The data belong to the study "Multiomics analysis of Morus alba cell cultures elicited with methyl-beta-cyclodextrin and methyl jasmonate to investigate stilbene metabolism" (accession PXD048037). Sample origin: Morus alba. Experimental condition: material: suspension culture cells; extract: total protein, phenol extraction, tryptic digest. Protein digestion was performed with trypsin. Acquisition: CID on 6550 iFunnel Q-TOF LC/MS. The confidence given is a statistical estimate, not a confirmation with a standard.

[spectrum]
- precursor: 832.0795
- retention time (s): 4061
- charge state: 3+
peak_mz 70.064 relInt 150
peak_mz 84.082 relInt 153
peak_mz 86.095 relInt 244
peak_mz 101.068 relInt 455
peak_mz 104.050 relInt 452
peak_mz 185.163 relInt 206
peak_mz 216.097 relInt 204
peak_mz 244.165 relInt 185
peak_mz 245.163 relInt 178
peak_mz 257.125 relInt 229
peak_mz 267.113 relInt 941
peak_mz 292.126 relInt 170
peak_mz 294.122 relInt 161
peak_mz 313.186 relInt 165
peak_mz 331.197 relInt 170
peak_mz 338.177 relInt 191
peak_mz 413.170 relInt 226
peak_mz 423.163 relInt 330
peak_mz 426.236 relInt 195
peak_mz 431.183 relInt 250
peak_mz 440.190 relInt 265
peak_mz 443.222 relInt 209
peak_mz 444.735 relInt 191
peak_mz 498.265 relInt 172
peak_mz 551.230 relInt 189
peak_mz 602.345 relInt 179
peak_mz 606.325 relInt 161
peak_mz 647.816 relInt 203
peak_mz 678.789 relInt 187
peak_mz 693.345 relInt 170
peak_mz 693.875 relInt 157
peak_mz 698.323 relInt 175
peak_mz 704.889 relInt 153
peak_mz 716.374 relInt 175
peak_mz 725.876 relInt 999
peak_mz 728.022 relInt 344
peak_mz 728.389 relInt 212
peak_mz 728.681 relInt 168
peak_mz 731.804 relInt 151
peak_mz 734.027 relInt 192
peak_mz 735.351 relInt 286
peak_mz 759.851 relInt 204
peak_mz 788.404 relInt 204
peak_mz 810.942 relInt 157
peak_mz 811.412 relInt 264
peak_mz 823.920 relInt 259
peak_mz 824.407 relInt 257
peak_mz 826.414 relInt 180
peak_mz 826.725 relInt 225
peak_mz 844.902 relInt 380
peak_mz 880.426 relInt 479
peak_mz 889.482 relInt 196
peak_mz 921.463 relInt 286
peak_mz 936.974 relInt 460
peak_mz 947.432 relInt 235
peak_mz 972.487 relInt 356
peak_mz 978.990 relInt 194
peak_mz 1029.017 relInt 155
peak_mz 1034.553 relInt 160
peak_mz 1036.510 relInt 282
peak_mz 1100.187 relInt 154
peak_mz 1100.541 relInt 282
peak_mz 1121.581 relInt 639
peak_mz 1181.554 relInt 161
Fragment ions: 70.064 is immonium P; 84.082 is immonium K-NH3; 86.095 is immonium L/I; 104.050 is immonium M; 244.165 is y(2); 267.113 is a(2); 292.126 is int SFG; 313.186 is y(3)-H2O; 331.197 is y(3); 423.163 is b(3); 551.230 is b(4); 647.816 is y(12)(2+); 735.351 is b(6); 759.851 is y(14)(2+); 844.902 is y(16)(2+); 880.426 is y(17)(2+); 936.974 is y(18)(2+); 947.432 is y(9); 972.487 is y(19)(2+); 1036.510 is y(20)(2+); 1100.541 is y(21)(2+); 1181.554 is y(11)
Best candidate: MYQQAIAGISHISFGDEESVSPK
Chance of being right: 90%
Formula: C109H168N28O37S; Theoretical neutral mass: 2493.1846 Da; Precursor error: +12.9 ppm; Backbone bonds with an ion: 12 of 22; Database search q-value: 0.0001; Order not shown by the fragments: M1-Y2, G8-I9, S10-H11, S13-F14, G15-V20, P22-K23
Probably mixed in: TNNTLSIIDSGIGMTK (2+, m/z 832.93): 216.097 is b(2); 606.325 is y(6); 921.463 is y(9); 1034.553 is y(10); 1121.581 is y(11)